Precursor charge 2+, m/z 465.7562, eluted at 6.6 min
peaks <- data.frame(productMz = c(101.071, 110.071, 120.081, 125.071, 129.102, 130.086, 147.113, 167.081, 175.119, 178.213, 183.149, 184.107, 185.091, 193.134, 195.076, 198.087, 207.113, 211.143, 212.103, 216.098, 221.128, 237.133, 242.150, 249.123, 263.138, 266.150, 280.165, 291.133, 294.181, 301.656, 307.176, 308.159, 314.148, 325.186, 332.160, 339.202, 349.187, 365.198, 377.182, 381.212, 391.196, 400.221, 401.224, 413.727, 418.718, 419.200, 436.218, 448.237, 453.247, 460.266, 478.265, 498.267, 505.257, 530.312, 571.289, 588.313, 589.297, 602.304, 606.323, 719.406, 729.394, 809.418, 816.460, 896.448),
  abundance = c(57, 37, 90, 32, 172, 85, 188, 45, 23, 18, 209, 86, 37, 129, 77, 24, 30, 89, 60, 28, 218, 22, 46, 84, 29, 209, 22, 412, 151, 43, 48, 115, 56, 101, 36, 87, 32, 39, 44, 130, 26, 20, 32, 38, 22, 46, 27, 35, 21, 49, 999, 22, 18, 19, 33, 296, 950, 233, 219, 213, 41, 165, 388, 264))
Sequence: NPIQPSFK (secure, 99%)
Calculated monoisotopic mass: 929.4971 Da
Share of listed intensity explained: 67%
Bonds covered: 7 of 7
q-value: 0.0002
Neutral mass: 929.498 Da
Ion assignments:
m/z 101.071: imm(Q)
m/z 120.081: imm(F)
m/z 129.102: y1-H2O
m/z 130.086: y1-NH3
m/z 147.113: y1
m/z 167.081: internal PS-H2O
m/z 183.149: internal PI-CO
m/z 184.107: a2
m/z 185.091: internal PS
m/z 195.076: b2-NH3
m/z 211.143: internal PI
m/z 212.103: b2
m/z 242.150: internal IQ
m/z 294.181: y2
m/z 307.176: b3-H2O
m/z 308.159: b3-NH3
m/z 314.148: internal PSF-H2O
m/z 325.186: b3
m/z 332.160: internal PSF
m/z 339.202: internal PIQ
m/z 381.212: y3
m/z 400.221: y7-NH3^2+
m/z 436.218: b4-NH3
m/z 453.247: b4
m/z 478.265: y4
m/z 588.313: y5-H2O
m/z 589.297: y5-NH3
m/z 606.323: y5
m/z 719.406: y6
m/z 816.460: y7

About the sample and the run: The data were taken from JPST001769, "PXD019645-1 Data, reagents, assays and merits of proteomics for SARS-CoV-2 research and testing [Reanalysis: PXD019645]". Protease used: trypsin. Acquisition instrument: Orbitrap Fusion Lumos.